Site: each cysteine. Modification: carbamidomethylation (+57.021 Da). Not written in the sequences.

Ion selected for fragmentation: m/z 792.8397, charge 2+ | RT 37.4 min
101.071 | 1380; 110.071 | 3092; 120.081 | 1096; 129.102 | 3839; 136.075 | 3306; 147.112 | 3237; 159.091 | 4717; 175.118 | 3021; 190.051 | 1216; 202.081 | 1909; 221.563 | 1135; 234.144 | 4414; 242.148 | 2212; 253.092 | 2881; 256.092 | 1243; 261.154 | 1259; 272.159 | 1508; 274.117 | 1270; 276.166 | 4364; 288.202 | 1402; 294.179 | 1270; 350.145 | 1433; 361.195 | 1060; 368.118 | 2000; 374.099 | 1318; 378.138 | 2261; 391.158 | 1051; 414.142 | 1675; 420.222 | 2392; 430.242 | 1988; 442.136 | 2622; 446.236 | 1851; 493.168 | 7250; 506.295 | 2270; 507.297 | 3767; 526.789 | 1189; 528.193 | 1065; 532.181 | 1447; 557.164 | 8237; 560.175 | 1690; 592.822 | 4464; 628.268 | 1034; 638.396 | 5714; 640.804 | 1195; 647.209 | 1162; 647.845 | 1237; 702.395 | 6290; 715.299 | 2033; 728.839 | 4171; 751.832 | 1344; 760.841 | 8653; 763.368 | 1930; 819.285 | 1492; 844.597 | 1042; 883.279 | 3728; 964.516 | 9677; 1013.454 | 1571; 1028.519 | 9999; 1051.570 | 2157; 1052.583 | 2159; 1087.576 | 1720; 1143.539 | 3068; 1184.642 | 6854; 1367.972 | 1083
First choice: [Acetyl]-M[Oxidation]DHDPNDPVAM[Oxidation]LR (confidence 0.99)
Formula: C64H101N19O24S2
Mass error: -3.8 ppm
Peak labels:
immonium H: 110.071
y1+: 175.118
b1+: 190.051
y2+: 288.202
int(HDP): 350.145
int(DHD): 368.118
b3-CH4SO+: 378.138
a3+: 414.142
b3+: 442.136
b4-CH4SO+: 493.168
b4+: 557.164
y6-CH4SO+: 638.396
y11++: 640.804
y6+: 702.395
parent-CH4SO++: 760.841
b7-CH4SO+: 819.285
b7+: 883.279
y9-CH4SO+: 964.516
y9+: 1028.519
y10+: 1143.539

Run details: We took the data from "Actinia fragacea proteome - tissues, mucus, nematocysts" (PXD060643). In terms of species, the sample is from Actinia fragacea. The peptides result from digestion with trypsin. Acquired on Q Exactive HF.